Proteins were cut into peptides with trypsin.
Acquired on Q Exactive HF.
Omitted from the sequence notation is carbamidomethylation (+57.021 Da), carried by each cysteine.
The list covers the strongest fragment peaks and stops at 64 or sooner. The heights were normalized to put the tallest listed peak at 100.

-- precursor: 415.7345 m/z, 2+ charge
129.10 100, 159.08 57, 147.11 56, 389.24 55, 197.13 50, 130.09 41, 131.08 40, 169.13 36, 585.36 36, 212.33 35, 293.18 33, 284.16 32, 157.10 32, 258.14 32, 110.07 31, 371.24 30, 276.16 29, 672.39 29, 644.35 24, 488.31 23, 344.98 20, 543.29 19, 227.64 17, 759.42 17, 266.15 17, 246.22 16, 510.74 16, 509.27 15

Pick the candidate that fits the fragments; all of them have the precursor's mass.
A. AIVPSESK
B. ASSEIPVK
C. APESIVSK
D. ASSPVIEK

D - ASSPVIEK. Matching b and y ions: 2 for A, 6 for B, 2 for C and 9 for D.

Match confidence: high, 99%
Matched peaks:
y1 147.11
y2 276.16
y3 389.24
y4 488.31
y5 585.36
y5 2+ 293.18
y6 672.39
y7 759.42
b2 159.08
y1-H2O 129.10
y1-NH3 130.09
y2-H2O 258.14
a2 131.08
internal-PV-CO 169.13
internal-PV 197.13
internal-SPV-H2O 266.15
internal-SPV 284.16